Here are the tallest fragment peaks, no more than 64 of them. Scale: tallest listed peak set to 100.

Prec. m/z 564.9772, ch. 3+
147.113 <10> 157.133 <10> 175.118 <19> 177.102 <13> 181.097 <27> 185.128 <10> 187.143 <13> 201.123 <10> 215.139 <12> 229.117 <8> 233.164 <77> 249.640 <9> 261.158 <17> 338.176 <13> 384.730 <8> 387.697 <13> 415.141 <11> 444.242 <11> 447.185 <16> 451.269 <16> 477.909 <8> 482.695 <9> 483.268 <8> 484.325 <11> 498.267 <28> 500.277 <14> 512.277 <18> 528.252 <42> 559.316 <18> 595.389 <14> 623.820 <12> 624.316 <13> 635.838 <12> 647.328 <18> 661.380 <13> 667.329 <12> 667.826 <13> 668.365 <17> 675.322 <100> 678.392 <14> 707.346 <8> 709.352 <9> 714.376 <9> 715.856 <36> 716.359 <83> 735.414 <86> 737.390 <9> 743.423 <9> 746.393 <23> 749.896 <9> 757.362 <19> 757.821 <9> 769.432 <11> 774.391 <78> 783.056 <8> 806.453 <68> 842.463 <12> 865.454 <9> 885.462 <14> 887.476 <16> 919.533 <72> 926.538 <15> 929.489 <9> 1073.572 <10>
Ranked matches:
- RADGQFVLAGNILYR: 99%
Modified residues: none
Elemental formula: C76H121N23O21
Calculated monoisotopic mass: 1691.9107 Da
Precursor error: -0.6 ppm
Bond coverage: 9 of 14
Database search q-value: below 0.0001
Stretches of unproven order: R1-Q5, N11-I12
Labelled peaks:
| m/z | ion |
|---|---|
| 675.322 | b6 |
| 735.414 | y6 |
| 774.391 | b7 |
| 919.533 | y8 |
| 806.453 | y7 |
| 528.252 | b5 |
| 746.393 | a7 |
| 757.362 | b7-NH3 |
| 175.118 | y1 |
| 647.328 | a6 |
| 887.476 | b8 |
| 451.269 | y3 |
| 678.392 | y5 |
| 338.176 | y2 |
| 387.697 | b7++ |
| 444.242 | b8++ |
| 157.133 | internal-LA-CO |
| 185.128 | internal-LA |

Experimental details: enzyme=trypsin. Instrument used: Orbitrap Fusion.